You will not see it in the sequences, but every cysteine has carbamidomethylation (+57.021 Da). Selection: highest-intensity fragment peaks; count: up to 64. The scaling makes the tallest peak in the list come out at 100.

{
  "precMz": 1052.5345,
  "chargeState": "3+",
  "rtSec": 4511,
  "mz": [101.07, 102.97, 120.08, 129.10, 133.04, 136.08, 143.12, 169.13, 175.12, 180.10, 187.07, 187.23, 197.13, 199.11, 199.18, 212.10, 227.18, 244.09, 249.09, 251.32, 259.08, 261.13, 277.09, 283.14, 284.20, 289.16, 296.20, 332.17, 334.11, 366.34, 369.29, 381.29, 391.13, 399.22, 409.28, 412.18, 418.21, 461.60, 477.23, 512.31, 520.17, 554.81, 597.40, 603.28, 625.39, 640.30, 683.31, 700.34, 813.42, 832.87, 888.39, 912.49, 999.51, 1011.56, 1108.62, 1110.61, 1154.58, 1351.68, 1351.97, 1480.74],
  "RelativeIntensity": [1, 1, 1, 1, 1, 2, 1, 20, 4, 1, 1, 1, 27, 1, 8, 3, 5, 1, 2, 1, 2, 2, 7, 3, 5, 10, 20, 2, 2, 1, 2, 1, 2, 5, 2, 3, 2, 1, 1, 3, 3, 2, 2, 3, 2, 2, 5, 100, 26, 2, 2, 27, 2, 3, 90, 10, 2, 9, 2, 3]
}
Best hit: IIGIDLGTTNSCVAIM(+15.99)EGGEPVVIPNAEGGR
Confidence: high, 98%
Theoretical neutral mass: 3154.5639 Da
Peaks accounted for: 175.12 = y1; 289.16 = y3; 418.21 = y4; 603.28 = y6; 700.34 = y7; 813.42 = y8; 912.49 = y9; 1011.56 = y10; 1108.62 = y11; 554.81 = y11^2; 1351.68 = y14; 1480.74 = y15; 227.18 = b2; 284.20 = b3; 512.31 = b5; 625.39 = b6; 683.31 = y7-NH3; 199.18 = a2; 597.40 = a6; 169.13 = int(PV-CO); 187.07 = int(EG); 197.13 = int(PV); 212.10 = int(PN); 244.09 = int(EGG); 249.09 = int(M(+15.99)E-CO); 259.08 = int(M(+15.99)E-H2O); 261.13 = int(IM(+15.99)); 277.09 = int(M(+15.99)E); 283.14 = int(PNA); 296.20 = int(PVV); 332.17 = int(AIM(+15.99)); 334.11 = int(M(+15.99)EG); 391.13 = int(M(+15.99)EGG); 399.22 = int(IGID); 409.28 = int(PVVI); 412.18 = int(PNAE); 133.04 = imm. C(cam)

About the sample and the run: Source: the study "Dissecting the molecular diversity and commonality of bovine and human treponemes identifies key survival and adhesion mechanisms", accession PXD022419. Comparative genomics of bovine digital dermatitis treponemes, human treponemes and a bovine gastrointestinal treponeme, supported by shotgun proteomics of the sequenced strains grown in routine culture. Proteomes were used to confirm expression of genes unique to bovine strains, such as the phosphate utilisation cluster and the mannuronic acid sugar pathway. Sample details: organism: Treponema sp. T19; material: cell pellet. Proteolysis was carried out with trypsin. What were the spectra measured on? Q Exactive.